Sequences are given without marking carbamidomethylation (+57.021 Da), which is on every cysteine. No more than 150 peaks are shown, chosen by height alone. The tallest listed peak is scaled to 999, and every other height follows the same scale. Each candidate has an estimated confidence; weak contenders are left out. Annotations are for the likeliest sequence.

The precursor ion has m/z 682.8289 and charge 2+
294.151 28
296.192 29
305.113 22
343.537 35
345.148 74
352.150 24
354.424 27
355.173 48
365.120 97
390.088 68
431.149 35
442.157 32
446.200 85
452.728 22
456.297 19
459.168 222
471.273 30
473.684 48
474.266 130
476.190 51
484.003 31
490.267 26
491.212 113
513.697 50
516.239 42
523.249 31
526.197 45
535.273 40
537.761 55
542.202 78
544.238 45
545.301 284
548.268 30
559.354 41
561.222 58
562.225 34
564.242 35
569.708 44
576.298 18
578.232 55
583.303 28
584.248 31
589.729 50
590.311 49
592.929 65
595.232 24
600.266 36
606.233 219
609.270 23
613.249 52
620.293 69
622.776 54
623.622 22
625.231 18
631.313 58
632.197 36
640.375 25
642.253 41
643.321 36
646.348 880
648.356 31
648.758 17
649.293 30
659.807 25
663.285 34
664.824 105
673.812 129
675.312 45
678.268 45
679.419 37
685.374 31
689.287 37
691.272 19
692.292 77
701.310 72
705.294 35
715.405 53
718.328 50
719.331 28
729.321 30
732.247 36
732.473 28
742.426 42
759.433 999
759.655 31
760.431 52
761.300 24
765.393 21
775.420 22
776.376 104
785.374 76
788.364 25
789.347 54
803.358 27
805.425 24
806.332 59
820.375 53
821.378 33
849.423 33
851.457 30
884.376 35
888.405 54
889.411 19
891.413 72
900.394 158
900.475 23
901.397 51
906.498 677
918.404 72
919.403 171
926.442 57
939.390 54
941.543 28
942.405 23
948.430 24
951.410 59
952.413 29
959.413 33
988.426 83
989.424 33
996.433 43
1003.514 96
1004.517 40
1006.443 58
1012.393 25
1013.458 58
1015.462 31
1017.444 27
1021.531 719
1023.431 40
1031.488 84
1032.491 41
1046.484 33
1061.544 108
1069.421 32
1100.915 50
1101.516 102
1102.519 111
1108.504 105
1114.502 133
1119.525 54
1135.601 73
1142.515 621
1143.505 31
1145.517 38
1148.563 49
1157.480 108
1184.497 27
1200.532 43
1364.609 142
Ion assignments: 759.433 y7, 646.348 y6, 1021.531 y9, 906.498 y8, 545.301 y5, 459.168 b4, 606.233 b5, 474.266 y4, 491.212 internal DIDF, 1003.514 y9-H2O, 988.426 b9-H2O, 701.310 b6-H2O, 891.413 b8, 1006.443 b9, 820.375 b7, 760.431 y7 iso1, 1004.517 y9-H2O iso1, 989.424 b9-H2O iso1, 821.378 b7 iso1
Candidate: DDIDFLTADAIR 0.99
PTMs: none | Formula: C59H93N15O22 | Precursor mass error: -13.7 ppm | Cleavages seen: 7 of 11 | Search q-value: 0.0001 | From protein: Uncharacterized protein (PDIGIT_LOCUS10202, A0A9W4UKQ6) | Position in protein: 378-389 | Species: Periconia digitata | Precursor neutral mass: 1363.643 Da

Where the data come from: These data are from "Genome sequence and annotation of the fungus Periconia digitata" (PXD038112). Sample origin: Periconia digitata. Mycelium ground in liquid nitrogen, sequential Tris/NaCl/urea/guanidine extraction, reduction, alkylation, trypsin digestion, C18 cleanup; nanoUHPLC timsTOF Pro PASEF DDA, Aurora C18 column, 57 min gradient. Recorded for this sample: strain: Y3 (CNCM I-4278); material: mycelium. The digestion used trypsin. Instrument for these spectra: timsTOF Pro.